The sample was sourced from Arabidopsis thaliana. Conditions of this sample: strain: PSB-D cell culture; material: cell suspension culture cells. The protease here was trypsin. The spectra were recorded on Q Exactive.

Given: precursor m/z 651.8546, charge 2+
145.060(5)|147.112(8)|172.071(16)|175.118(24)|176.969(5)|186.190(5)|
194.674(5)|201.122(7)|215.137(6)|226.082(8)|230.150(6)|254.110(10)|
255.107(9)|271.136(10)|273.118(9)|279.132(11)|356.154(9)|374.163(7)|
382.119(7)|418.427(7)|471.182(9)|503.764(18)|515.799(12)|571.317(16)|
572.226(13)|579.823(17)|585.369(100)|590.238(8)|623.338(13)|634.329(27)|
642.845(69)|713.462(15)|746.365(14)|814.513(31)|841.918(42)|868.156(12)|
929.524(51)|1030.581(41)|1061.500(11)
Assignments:
y1 +R	175.12
y5	585.37
y6 +K	713.46
y7 +T	814.51
y8 +D	929.52
y9 +T	1030.58
y9++	515.80
y10++ +Q	579.82
y11++ +S	623.34
b2 +GS	145.06
b3 +Q	273.12
b4 +T	374.16
b6 +DT	590.24
y10-NH3++	571.32
b3-H2O	255.11
b4-H2O	356.15
b5-H2O	471.18
b6-H2O	572.23
precursor-H2O++	642.85
internal IS	201.12
internal TK	230.15
Sequence: GSQTDTKPISLR, 99%
Mods: none
Chemical formula: C54H95N17O20
Precursor error: +0.6 ppm
Bonds covered: 8 of 11
Observed mass: 1301.695 Da
Residues whose order the peaks leave open: P8-L11